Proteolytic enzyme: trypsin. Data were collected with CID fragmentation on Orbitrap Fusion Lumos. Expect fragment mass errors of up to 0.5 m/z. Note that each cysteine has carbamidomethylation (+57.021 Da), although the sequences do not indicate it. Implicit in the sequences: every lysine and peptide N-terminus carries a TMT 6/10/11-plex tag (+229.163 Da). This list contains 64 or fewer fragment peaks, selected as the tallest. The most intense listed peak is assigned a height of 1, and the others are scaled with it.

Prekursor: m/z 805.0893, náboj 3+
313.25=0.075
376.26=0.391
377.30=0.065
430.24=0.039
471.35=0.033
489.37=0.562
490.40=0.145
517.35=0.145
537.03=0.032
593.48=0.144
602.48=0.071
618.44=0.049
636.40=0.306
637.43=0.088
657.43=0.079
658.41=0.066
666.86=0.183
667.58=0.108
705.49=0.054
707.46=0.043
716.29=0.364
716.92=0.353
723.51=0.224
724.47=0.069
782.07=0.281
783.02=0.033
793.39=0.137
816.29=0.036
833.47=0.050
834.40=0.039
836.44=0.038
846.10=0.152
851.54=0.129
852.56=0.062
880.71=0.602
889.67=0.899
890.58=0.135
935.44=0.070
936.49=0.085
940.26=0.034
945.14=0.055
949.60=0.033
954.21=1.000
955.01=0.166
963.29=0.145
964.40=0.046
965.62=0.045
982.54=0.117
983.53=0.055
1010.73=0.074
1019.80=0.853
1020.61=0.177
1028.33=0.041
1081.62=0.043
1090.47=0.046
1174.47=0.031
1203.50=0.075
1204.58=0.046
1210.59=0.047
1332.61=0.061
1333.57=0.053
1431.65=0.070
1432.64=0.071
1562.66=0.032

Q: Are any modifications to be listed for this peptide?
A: No modification to report.

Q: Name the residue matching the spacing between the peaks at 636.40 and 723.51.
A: It works out to 87.11, which fits serine (S) (residue mass 87.03).

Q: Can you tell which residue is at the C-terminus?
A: The residue is lysine (K).

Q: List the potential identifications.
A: SLSPDCGGSIEVMQSFLK (0.99)

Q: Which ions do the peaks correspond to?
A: 376.26 (y(1)+); 377.30 (y(1)+ isotope); 430.24 (b(2)+); 471.35 (y(2)-H2O+); 489.37 (y(2)+); 490.40 (y(2)+ isotope); 517.35 (b(3)+); 593.48 (b(10)-H2O++); 602.48 (b(10)++); 618.44 (y(3)-H2O+); 636.40 (y(3)+); 637.43 (y(3)+ isotope); 666.86 (b(11)++); 705.49 (y(4)-H2O+); 707.46 (b(12)-H2O++); 716.29 (b(12)++); 723.51 (y(4)+); 724.47 (y(4)+ isotope); 782.07 (b(13)++); 833.47 (y(5)-H2O+); 846.10 (b(14)++); 851.54 (y(5)+); 852.56 (y(5)+ isotope); 880.71 (b(15)-H2O++); 889.67 (b(15)++); 954.21 (b(16)-H2O++); 963.29 (b(16)++); 982.54 (y(6)+); 1019.80 (b(17)++); 1081.62 (y(7)+); 1090.47 (b(9)+); 1203.50 (b(10)+); 1204.58 (b(10)+ isotope); 1210.59 (y(8)+); 1332.61 (b(11)+); 1333.57 (b(11)+ isotope); 1431.65 (b(12)+); 1432.64 (b(12)+ isotope); 1562.66 (b(13)+)

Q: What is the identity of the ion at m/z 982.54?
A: The m/z 982.54 peak is y(6)+, meaning the last 6 residues (MQSFLK), charge 1+.